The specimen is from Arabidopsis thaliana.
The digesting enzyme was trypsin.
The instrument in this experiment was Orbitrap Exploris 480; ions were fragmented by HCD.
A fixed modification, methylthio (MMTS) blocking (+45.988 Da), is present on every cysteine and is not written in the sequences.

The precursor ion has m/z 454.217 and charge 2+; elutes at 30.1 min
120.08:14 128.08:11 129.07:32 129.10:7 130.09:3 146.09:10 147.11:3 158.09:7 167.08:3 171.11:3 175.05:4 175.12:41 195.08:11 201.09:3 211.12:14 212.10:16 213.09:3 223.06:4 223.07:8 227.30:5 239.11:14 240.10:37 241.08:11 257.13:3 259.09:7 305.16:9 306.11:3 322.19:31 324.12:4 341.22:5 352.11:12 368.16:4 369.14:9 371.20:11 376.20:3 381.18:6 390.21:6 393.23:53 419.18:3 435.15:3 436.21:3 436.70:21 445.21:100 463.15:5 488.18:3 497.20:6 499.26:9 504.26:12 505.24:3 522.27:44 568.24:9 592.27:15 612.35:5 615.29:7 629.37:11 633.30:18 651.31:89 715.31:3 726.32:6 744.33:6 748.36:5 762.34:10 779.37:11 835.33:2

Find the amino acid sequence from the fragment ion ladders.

Given a precursor m/z of 454.217 and a charge of 2+, the neutral mass equals 906.419 Da.

For the y series, read from the C-terminus and start from water plus a proton (19.018):
y1 175.12: +156.10 = R
y2 322.19: +147.07 = F
y3 393.23: +71.04 = A
y4 522.27: +129.04 = E
y5 651.31: +129.04 = E
y6 779.37: +128.06 = Q
Between the last y ion and the whole peptide (MH+): 128.06 = Q

Matched peptide: QQEEAFR. Calculated mass: 906.420 Da.

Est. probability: 99%
Peaks accounted for: {"precursor-H2O^2": 445.21, "y5": 651.31, "y3": 393.23, "y4": 522.27, "y1": 175.12, "b2-NH3": 240.10, "y2": 322.19, "y5-H2O": 633.30, "imm F": 120.08, "b2-H2O": 239.11, "y4-H2O": 504.26, "y6": 779.37, "internal EE-H2O": 241.08, "y6-NH3": 762.34, "b3-NH3": 369.14, "b5-H2O": 568.24, "y2-NH3": 305.16, "y1-NH3": 158.09, "internal EE": 259.09, "b4-H2O": 497.20, "y6-H2O^2": 381.18, "b3-H2O": 368.16, "b6-H2O": 715.31, "b2": 257.13, "internal EA": 201.09, "y4-NH3": 505.24, "y3-NH3": 376.20}